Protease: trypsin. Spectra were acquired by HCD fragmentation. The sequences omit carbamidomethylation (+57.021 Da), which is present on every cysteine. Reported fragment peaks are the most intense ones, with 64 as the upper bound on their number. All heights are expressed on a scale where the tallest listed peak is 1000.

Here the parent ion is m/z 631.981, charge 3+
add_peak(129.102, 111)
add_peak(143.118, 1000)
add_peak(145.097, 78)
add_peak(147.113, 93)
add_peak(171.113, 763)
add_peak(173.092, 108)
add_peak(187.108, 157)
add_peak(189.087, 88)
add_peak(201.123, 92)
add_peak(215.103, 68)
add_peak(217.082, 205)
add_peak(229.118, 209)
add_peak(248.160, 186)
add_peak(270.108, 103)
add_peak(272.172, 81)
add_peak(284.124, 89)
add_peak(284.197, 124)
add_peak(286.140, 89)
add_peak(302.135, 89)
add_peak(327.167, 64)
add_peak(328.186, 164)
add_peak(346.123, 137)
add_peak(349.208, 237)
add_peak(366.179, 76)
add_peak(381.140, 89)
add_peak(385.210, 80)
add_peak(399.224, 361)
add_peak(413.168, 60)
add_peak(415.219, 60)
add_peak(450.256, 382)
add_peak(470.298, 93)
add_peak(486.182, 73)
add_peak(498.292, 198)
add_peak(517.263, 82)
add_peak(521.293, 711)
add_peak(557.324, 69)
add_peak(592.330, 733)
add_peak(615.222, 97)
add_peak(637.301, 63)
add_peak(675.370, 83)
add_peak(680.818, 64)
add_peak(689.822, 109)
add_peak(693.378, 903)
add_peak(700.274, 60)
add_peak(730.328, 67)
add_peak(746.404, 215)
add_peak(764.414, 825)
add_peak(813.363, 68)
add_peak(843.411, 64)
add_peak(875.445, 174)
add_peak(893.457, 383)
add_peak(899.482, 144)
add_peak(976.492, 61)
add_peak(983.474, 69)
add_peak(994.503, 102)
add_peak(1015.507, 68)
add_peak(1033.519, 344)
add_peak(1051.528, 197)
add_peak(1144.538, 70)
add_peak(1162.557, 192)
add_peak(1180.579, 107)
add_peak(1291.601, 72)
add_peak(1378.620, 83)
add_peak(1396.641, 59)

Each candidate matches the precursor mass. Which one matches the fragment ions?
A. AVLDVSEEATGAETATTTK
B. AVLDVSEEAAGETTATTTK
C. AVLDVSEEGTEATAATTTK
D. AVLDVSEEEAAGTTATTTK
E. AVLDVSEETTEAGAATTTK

Choice C (AVLDVSEEGTEATAATTTK). Matched b and y fragment ions: 14 for A, 13 for B, 18 for C, 13 for D and 14 for E.

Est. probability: 99%
Peak labels:
m/z 129.102: y1-H2O+
m/z 143.118: a2+
m/z 145.097: int AT-CO
m/z 147.113: y1+
m/z 171.113: b2+
m/z 173.092: int AT
m/z 187.108: int VS
m/z 189.087: int SE-CO
m/z 201.123: int LD-CO
m/z 215.103: int DV
m/z 217.082: int SE
m/z 229.118: int LD
m/z 248.160: y2+
m/z 284.124: int DVS-H2O
m/z 284.197: b3+
m/z 302.135: int DVS
m/z 328.186: int VLD
m/z 346.123: int SEE
m/z 349.208: y3+
m/z 399.224: b4+
m/z 415.219: int LDVS
m/z 450.256: y4+
m/z 470.298: a5+
m/z 498.292: b5+
m/z 517.263: y11-H2O++
m/z 521.293: y5+
m/z 592.330: y6+
m/z 675.370: y7-H2O+
m/z 689.822: y14-H2O++
m/z 693.378: y7+
m/z 746.404: y8-H2O+
m/z 764.414: y8+
m/z 843.411: b8+
m/z 875.445: y9-H2O+
m/z 893.457: y9+
m/z 976.492: y10-H2O+
m/z 983.474: b10-H2O+
m/z 994.503: y10+
m/z 1033.519: y11-H2O+
m/z 1051.528: y11+
m/z 1162.557: y12-H2O+
m/z 1180.579: y12+
m/z 1291.601: y13-H2O+
m/z 1396.641: y14+